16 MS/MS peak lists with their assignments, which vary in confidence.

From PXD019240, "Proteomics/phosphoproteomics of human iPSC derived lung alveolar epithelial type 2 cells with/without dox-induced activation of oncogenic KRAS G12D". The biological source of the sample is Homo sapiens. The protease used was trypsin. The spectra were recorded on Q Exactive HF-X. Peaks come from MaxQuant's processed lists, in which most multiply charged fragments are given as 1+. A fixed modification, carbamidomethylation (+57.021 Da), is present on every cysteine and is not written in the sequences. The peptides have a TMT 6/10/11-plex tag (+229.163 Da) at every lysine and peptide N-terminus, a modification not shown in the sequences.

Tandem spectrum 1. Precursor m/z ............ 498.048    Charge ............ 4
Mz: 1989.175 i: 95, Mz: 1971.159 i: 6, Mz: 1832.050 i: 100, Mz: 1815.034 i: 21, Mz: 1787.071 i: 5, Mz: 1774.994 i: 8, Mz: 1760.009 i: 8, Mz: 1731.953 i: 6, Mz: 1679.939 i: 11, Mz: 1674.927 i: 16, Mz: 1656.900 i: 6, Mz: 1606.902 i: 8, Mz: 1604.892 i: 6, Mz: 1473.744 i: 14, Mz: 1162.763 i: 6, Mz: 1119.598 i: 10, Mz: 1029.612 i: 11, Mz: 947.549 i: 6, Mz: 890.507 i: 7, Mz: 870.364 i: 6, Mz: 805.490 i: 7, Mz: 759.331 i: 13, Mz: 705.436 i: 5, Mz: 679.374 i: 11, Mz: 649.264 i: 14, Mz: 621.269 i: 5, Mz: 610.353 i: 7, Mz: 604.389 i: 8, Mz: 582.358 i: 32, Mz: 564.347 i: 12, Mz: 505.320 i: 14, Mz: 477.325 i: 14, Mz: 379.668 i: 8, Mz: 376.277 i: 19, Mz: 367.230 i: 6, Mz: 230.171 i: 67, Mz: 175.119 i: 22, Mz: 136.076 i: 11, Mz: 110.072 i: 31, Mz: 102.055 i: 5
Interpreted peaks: 175.119: y1, 1029.612: b6, 1815.034: b11, 1787.071: a11, 1989.175: prec, 102.055: Imm-E, 230.171: cleaved tag
Likeliest peptide: GGQAEKLGEKER
Probability: 0.60
Not ruled out: RLQARALAEADSTK with an M+1 precursor 0.10; other 0.30
The evidence is split between these peptides.

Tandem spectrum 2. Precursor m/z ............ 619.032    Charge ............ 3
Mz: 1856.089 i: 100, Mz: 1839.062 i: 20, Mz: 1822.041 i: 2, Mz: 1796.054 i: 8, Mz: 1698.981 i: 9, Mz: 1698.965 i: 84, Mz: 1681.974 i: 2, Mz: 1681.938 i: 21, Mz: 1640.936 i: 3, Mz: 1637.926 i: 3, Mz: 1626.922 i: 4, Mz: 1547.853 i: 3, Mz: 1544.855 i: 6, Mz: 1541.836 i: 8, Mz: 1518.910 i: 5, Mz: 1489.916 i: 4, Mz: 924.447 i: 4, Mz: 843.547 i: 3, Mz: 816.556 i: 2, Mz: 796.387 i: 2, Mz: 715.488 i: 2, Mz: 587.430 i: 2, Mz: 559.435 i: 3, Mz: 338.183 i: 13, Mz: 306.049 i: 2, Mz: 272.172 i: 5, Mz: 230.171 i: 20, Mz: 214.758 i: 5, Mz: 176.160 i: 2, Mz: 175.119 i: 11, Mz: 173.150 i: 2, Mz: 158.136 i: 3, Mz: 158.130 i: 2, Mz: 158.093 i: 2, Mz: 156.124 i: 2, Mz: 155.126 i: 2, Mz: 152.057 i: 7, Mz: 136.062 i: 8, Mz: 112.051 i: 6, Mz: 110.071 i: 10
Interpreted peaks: 175.119: y1, 338.183: y2, 587.430: b1, 715.488: b2, 843.547: b3, 158.093: y1-17, 559.435: a1, 230.171: cleaved tag
Likeliest peptide: KQQMGKEYR
Probability: 0.90
Not ruled out: none close
Mods: only the fixed ones
Bonds covered: 5 of 8
Order not shown by the fragments: M4-E7

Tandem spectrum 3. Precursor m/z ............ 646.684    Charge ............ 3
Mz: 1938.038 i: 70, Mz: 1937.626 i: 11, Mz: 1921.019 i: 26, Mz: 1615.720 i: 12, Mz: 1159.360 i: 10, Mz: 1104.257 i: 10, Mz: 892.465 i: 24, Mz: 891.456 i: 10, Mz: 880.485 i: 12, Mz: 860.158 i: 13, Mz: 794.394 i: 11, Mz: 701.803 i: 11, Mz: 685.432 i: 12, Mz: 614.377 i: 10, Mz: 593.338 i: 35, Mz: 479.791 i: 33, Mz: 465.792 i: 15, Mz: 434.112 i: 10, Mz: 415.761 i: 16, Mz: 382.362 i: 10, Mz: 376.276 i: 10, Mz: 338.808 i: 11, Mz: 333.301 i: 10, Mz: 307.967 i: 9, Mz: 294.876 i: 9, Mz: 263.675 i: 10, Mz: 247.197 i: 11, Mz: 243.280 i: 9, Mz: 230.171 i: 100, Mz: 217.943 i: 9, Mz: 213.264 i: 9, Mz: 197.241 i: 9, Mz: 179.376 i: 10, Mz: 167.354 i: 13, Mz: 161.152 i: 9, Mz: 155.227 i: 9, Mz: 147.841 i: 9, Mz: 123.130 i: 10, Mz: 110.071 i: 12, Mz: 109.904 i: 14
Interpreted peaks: 376.276: y1, 794.394: y4, 415.761: b3^2, 479.791: b4^2, 1938.038: prec, 230.171: cleaved tag
Likeliest peptide: KENQWCEEK
Probability: 0.90
Not ruled out: none close
Mods: only the fixed ones
Bonds covered: 4 of 8
Order not shown by the fragments: K1-N3, C6-E8

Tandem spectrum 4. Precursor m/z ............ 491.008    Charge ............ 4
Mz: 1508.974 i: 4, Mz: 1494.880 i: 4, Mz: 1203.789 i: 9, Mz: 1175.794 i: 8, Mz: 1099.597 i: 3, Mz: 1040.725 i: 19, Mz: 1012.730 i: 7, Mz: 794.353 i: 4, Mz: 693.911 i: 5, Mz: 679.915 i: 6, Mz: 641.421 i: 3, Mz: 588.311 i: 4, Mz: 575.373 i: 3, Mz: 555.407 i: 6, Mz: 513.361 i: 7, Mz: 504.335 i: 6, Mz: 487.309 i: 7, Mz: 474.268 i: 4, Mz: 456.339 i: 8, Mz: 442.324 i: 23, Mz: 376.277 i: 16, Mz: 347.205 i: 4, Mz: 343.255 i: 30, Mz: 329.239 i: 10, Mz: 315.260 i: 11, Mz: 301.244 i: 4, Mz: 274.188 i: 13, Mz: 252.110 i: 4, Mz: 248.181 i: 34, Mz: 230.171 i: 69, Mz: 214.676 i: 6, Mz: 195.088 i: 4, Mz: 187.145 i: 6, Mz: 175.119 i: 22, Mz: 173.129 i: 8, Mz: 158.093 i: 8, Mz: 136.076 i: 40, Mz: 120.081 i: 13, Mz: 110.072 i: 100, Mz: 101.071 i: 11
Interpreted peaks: 175.119: y1, 794.353: y6, 329.239: b1, 442.324: b2, 513.361: b3, 641.421: b4, 158.093: y1-17, 301.244: a1, 101.071: Imm-Q, 110.072: Imm-H, 136.076: Imm-Y, 230.171: cleaved tag
Likeliest peptide: VLAQYYTVTDEHHR
Probability: 0.90
Not ruled out: none close
Mods: only the fixed ones
Bonds covered: 6 of 13
Order not shown by the fragments: Y5-V8, T9-H13

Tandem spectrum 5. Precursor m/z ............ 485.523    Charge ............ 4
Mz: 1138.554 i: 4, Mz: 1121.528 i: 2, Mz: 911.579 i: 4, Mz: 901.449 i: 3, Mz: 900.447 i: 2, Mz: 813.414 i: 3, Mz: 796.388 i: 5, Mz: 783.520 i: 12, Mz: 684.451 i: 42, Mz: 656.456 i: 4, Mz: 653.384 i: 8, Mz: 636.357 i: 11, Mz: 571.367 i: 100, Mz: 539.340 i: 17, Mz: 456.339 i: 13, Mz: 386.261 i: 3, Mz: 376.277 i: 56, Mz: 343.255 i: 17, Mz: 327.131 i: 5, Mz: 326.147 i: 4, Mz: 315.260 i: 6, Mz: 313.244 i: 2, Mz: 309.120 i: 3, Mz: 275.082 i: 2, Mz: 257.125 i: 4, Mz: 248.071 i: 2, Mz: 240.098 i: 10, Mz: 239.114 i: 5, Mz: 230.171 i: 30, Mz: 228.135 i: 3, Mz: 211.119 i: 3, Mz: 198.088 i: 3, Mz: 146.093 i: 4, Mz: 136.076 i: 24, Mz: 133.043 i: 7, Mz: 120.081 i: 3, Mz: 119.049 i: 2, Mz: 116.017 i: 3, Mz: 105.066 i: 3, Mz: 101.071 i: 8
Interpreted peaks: 376.277: y1, 539.340: y2, 653.384: y3, 813.414: y4, 900.447: y5, 343.255: b1, 456.339: b2, 571.367: b3, 684.451: b4, 783.520: b5, 911.579: b6, 636.357: y3-17, 796.388: y4-17, 1138.554: y7-18, 315.260: a1, 656.456: a4, 228.135: int VQ, 248.071: int SC, 257.125: int QQ, 275.082: int CN, 101.071: Imm-Q, 133.043: Imm-C(cam), 136.076: Imm-Y, 230.171: cleaved tag
Likeliest peptide: LLDLVQQSCNYK
Probability: 0.99
Not ruled out: none close
Mods: only the fixed ones
Bonds covered: 11 of 11
Order not shown by the fragments: none

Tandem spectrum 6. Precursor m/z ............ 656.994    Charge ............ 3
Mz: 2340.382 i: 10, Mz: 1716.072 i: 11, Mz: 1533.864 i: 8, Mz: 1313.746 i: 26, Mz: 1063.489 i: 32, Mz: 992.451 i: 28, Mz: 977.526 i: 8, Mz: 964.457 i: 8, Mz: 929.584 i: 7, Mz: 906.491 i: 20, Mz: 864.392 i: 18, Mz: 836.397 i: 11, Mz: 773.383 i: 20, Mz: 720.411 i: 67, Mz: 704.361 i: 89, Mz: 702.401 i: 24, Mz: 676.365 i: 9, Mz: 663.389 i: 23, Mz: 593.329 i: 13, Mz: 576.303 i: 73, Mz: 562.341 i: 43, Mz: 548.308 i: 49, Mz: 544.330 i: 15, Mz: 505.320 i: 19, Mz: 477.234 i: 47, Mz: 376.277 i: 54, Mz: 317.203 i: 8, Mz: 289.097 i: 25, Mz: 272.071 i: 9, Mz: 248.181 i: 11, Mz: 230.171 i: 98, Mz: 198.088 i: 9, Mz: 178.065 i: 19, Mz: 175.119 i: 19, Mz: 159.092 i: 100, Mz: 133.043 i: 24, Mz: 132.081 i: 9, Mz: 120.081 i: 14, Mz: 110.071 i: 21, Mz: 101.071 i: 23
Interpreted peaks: 376.277: y1, 505.320: y2, 562.341: y3, 663.389: y4, 720.411: y5, 906.491: y6, 977.526: y7, 317.203: b1, 477.234: b2, 576.303: b3, 704.361: b4, 864.392: b5, 992.451: b6, 1063.489: b7, 544.330: y3-18, 702.401: y5-18, 548.308: a3, 676.365: a4, 836.397: a5, 964.457: a6, 289.097: int QC, 101.071: Imm-Q, 133.043: Imm-C(cam), 159.092: Imm-W, 230.171: cleaved tag
Likeliest peptide: SCVQCQAWGTGEK
Probability: 0.99
Not ruled out: none close
Mods: only the fixed ones
Bonds covered: 12 of 12
Order not shown by the fragments: none

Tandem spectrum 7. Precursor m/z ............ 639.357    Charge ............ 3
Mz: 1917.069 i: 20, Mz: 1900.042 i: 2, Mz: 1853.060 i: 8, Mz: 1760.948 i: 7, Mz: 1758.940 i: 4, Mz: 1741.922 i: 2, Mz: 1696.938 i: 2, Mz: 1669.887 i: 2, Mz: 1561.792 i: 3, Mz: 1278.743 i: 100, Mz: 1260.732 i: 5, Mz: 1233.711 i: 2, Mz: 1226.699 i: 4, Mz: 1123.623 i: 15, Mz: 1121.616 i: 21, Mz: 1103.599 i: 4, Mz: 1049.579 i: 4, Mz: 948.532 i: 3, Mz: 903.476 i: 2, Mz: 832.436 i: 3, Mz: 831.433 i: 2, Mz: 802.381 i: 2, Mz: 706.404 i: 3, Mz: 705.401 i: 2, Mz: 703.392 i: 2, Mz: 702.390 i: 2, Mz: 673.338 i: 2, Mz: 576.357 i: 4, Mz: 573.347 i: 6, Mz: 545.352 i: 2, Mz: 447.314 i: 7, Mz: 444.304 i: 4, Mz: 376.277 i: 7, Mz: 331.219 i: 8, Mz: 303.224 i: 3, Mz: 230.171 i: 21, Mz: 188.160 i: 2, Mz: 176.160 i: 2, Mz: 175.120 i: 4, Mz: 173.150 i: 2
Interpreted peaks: 175.120: y1, 673.338: b4, 802.381: b5, 1741.922: b12, 1226.699: y9-17, 706.404: y11-17^2, 331.219: a1, 230.171: cleaved tag
Likeliest peptide: EENAEQQALAAKR
Probability: 0.65
Not ruled out: SEESVSRLPEEIRR 0.10; other 0.25
The evidence is split between these peptides.

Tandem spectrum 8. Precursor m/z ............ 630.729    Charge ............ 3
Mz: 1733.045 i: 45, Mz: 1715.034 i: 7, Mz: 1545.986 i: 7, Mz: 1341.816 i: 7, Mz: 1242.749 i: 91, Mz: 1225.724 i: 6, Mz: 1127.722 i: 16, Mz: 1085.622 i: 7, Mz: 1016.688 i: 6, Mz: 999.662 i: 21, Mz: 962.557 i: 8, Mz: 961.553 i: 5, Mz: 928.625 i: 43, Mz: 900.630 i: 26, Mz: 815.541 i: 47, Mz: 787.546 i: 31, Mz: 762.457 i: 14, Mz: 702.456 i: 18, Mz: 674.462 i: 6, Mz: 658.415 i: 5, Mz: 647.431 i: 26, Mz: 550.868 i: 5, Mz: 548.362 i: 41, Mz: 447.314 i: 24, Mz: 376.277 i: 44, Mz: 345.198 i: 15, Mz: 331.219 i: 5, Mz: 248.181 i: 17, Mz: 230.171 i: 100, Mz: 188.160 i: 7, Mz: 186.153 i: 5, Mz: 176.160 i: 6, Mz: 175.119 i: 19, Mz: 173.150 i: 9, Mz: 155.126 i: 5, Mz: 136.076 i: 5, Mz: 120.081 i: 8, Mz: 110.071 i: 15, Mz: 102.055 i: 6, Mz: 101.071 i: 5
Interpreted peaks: 376.277: y1, 962.557: y6, 1545.986: y9, 345.198: b1, 815.541: b3, 928.625: b4, 787.546: a3, 900.630: a4, 102.055: Imm-E, 230.171: cleaved tag
Likeliest peptide: DLKLENIMVK
Probability: 0.90
Not ruled out: none close
Mods: only the fixed ones
Bonds covered: 4 of 9
Order not shown by the fragments: L2-K3, E5-V9

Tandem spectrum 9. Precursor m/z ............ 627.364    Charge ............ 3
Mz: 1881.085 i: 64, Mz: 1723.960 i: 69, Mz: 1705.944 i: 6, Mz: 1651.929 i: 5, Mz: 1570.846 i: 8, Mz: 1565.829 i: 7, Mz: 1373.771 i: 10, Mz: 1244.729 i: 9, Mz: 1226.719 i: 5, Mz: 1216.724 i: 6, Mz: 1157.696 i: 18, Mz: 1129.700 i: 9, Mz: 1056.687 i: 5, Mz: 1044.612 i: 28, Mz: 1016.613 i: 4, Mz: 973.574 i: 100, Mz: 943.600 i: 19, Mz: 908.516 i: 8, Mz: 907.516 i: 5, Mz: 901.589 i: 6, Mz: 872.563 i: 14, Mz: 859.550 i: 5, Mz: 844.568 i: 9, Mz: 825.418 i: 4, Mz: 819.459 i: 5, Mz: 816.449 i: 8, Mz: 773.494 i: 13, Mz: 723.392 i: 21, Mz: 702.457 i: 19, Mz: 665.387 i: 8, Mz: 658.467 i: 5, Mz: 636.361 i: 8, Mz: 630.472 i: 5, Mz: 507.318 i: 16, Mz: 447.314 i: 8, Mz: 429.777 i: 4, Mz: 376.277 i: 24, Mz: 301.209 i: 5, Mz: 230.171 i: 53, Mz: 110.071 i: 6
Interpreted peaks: 376.277: y1, 507.318: y2, 636.361: y3, 723.392: y4, 907.516: y6, 301.209: b1, 658.467: b2, 429.777: b4^2, 973.574: b5, 1044.612: b6, 1157.696: b7, 1244.729: b8, 1373.771: b9, 1226.719: b8-18, 630.472: a2, 1016.613: a6, 1129.700: a7, 230.171: cleaved tag
Likeliest peptide: AKAEDALSEMK
Probability: 0.99
Not ruled out: none close
Mods: only the fixed ones
Bonds covered: 9 of 10
Order not shown by the fragments: A3-E4

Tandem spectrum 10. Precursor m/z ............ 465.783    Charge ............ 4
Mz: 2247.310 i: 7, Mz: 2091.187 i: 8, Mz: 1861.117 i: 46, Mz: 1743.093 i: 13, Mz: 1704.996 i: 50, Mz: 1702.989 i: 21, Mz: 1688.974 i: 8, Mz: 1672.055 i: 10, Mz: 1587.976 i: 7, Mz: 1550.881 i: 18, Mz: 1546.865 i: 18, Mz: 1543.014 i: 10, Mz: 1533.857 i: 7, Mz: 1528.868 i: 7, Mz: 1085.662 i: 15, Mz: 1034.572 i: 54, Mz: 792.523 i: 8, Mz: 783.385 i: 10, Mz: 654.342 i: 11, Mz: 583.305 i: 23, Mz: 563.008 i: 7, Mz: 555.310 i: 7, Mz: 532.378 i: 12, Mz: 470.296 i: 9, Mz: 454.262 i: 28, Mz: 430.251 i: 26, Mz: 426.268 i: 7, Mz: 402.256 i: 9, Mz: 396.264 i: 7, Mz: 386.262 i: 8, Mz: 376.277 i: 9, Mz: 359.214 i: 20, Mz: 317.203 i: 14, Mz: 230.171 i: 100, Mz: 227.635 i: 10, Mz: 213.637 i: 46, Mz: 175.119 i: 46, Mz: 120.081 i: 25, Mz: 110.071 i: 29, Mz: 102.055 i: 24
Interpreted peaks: 175.119: y1, 396.264: b3^2, 1085.662: b5, 120.081: Imm-F, 230.171: cleaved tag
Likeliest peptide: GFKFFQKDR
Probability: 0.90
Not ruled out: none close
Mods: only the fixed ones
Bonds covered: 3 of 8
Order not shown by the fragments: G1-K3, Q6-D8

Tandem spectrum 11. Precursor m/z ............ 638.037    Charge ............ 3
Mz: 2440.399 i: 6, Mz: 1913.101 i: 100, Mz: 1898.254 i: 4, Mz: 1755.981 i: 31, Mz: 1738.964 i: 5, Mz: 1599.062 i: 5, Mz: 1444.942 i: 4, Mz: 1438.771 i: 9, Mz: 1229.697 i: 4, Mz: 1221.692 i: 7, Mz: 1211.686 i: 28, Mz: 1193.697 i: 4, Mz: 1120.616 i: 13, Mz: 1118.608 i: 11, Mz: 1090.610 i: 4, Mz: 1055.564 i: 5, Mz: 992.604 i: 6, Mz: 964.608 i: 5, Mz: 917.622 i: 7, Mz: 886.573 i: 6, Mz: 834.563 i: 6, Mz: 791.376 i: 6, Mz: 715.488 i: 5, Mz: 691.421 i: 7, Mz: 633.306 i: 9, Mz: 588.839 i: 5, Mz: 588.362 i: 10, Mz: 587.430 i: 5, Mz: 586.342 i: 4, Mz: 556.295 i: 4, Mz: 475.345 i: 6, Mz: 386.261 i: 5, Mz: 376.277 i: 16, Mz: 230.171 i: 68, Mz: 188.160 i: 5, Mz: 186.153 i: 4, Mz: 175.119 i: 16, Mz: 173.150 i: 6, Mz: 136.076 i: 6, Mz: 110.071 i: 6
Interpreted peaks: 376.277: y1, 475.345: y2, 691.421: y4, 587.430: b1, 715.488: b2, 1221.692: b6, 834.563: a3, 1193.697: a6, 230.171: cleaved tag
Likeliest peptide: KQFETESEVK
Probability: 0.90
Not ruled out: none close
Mods: only the fixed ones
Bonds covered: 5 of 9
Order not shown by the fragments: F3-E6, S7-E8

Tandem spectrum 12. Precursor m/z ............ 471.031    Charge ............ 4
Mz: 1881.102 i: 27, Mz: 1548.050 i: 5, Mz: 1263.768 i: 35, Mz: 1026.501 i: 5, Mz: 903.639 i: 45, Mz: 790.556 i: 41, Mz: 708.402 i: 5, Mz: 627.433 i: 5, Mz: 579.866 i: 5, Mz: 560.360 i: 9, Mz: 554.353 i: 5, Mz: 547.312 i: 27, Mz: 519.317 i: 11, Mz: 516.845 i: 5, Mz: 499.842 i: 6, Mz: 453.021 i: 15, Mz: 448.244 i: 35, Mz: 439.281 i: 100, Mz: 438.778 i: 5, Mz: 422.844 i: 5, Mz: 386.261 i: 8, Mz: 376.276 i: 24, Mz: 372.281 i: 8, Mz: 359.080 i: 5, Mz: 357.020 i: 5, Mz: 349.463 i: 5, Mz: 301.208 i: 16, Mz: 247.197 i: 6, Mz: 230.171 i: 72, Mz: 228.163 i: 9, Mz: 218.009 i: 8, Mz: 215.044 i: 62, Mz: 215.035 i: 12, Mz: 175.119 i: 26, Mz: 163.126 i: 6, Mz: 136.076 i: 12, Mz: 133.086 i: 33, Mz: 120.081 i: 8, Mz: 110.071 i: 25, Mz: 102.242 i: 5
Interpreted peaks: 376.276: y1, 790.556: y3, 903.639: y4, 516.845: y5^2, 560.360: y6^2, 1263.768: y8, 301.208: b1, 448.244: b2, 547.312: b3, 579.866: y7-18^2, 554.353: b4-64, 519.317: a3, 1881.102: prec, 230.171: cleaved tag
Likeliest peptide: AM[Oxidation]VASGSELGKK
Probability: 0.99
Not ruled out: none close
Mods: oxidation on M2
Bonds covered: 9 of 11
Order not shown by the fragments: S5-G6, G10-K11

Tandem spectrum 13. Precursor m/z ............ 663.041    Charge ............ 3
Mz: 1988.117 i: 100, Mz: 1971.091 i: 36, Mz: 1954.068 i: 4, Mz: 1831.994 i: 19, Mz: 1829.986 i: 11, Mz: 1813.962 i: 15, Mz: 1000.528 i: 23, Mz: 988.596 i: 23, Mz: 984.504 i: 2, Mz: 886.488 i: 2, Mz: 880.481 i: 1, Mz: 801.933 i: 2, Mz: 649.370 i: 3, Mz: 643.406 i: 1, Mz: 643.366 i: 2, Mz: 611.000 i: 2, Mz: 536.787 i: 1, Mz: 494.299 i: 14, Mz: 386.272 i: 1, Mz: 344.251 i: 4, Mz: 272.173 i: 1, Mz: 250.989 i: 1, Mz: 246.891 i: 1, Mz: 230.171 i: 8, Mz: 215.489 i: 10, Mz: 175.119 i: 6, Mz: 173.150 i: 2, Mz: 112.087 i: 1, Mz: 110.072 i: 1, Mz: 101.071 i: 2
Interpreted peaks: 175.119: y1, 494.299: y6^2, 386.272: b1, 1000.528: b7, 643.406: y3-17, 101.071: Imm-Q, 112.087: Imm-R-17, 230.171: cleaved tag
Likeliest peptide: REEAAVDAQQQKR
Probability: 0.90
Not ruled out: none close
Mods: only the fixed ones
Bonds covered: 3 of 12
Order not shown by the fragments: E2-D7, A8-K12

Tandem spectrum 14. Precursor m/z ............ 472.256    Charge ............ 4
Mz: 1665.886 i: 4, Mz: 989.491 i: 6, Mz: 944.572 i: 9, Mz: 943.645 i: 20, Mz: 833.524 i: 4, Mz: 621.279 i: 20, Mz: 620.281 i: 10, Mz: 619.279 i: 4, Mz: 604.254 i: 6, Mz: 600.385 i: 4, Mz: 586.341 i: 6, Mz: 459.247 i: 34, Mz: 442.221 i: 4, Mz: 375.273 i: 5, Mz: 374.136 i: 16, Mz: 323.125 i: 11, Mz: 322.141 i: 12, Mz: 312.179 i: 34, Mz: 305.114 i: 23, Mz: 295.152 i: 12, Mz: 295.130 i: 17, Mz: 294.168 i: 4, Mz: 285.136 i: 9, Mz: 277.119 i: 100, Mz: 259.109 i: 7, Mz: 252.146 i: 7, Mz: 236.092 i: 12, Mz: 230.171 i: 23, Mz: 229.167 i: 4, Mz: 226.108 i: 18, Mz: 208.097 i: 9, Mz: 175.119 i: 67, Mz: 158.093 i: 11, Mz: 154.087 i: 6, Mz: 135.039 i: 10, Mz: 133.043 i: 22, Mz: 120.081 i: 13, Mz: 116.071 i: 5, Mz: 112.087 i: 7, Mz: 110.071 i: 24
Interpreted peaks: 175.119: y1, 833.524: y5, 158.093: y1-17, 459.247: y4-17, 989.491: b6-64, 112.087: Imm-R-17, 120.081: Imm-F, 230.171: cleaved tag
Likeliest peptide: M[Oxidation]REEFDKIGMR
Probability: 0.60
Not ruled out: other 0.40

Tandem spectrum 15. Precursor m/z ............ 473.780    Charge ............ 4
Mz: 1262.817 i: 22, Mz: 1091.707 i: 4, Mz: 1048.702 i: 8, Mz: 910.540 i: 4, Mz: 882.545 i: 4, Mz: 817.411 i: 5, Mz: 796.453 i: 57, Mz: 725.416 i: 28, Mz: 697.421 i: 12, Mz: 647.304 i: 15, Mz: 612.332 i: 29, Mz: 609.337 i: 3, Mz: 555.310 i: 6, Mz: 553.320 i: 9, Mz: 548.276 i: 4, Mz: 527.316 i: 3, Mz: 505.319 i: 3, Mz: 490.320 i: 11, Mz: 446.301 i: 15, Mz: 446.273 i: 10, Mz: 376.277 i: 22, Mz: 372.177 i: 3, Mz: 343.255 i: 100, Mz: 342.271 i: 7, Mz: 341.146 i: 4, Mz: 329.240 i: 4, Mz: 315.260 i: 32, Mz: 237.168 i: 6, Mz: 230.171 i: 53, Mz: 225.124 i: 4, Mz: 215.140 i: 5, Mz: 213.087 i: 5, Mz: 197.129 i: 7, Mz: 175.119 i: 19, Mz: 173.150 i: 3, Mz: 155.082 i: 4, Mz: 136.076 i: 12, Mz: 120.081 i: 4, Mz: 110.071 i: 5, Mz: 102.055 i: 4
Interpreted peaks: 376.277: y1, 237.168: y2^2, 555.310: b3, 612.332: b4, 725.416: b5, 796.453: b6, 527.316: a3, 697.421: a5, 341.146: int PEN, 102.055: Imm-E, 110.071: Imm-H, 230.171: cleaved tag
Likeliest peptide: STHGLAILGPENPK
Probability: 0.90
Not ruled out: none close
Mods: only the fixed ones
Bonds covered: 6 of 13
Order not shown by the fragments: S1-H3, I7-N12

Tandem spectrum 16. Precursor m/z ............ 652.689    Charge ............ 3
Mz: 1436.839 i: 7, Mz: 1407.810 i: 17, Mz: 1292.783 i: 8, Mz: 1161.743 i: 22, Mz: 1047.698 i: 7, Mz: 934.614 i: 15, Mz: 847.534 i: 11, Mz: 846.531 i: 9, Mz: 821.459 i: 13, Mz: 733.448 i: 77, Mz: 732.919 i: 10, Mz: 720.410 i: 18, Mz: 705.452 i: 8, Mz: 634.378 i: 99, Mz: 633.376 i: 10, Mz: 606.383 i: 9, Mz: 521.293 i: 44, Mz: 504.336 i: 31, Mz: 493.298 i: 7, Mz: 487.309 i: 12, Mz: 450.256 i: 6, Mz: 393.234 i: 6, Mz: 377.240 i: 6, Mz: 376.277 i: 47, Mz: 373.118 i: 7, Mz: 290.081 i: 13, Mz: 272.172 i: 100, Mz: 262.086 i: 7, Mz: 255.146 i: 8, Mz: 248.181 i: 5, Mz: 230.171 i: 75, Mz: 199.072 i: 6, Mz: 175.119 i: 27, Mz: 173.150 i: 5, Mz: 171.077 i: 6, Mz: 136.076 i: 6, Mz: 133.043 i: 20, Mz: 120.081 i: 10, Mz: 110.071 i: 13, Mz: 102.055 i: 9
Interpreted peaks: 376.277: y1, 504.336: y2, 633.376: y3, 720.410: y4, 821.459: y5, 393.234: b1, 450.256: b2, 521.293: b3, 634.378: b4, 733.448: b5, 846.531: b6, 487.309: y2-17, 493.298: a3, 606.383: a4, 705.452: a5, 262.086: int CE-28, 290.081: int CE, 102.055: Imm-E, 133.043: Imm-C(cam), 136.076: Imm-Y, 230.171: cleaved tag
Likeliest peptide: YGALVICETSEQK
Probability: 0.99
Not ruled out: none close
Mods: only the fixed ones
Bonds covered: 11 of 12
Order not shown by the fragments: C7-E8